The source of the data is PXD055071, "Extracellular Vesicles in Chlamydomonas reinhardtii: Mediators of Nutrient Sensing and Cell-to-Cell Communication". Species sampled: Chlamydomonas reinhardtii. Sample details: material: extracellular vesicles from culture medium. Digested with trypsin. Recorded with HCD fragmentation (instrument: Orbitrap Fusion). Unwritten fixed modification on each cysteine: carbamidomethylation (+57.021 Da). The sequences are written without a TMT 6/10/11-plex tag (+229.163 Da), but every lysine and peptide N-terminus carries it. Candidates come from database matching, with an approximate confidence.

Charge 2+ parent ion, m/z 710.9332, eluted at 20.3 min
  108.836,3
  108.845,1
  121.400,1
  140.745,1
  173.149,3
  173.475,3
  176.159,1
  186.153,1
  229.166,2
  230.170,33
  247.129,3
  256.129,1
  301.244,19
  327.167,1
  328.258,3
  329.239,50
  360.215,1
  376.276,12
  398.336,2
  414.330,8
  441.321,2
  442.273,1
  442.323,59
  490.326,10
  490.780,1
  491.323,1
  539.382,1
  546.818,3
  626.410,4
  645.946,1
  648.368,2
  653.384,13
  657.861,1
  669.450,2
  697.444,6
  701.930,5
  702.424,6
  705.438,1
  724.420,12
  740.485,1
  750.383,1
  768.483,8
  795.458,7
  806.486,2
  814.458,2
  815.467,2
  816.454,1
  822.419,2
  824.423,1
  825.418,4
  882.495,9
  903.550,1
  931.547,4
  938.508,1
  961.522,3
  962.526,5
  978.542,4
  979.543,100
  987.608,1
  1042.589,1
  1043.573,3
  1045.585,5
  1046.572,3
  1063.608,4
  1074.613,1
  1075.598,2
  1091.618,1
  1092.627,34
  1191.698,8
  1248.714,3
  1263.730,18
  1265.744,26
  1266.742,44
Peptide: VLPSAAYNK (prob. 99%)
Mods: only the fixed ones | Molecular formula: C60[13C]8H111N13[15N]2O17 | Mass error: +1.9 ppm | Cleavages seen: 8 of 8 | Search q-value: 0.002 | From protein: Uncharacterized protein (CHLRE_18g748297v5, A0A2K3CNH2) | Location: 216-224 | Observed mass: 1419.852 Da | Order taken from the database: none
Interpreted peaks: 376.276 = y(1); 653.384 = y(3); 724.420 = y(4); 795.458 = y(5); 882.495 = y(6); 979.543 = y(7); 1092.627 = y(8); 546.818 = y(8)^2; 329.239 = b(1); 442.323 = b(2); 539.382 = b(3); 626.410 = b(4); 697.444 = b(5); 768.483 = b(6); 931.547 = b(7); 1045.585 = b(8); 1074.613 = y(8)-H2O; 1075.598 = y(8)-NH3; 301.244 = a(1); 414.330 = a(2); 669.450 = a(5); 740.485 = a(6); 903.550 = a(7); 701.930 = prec-H2O^2; 702.424 = prec-NH3^2; 256.129 = internal PSA; 327.167 = internal PSAA; 230.170 = cleaved tag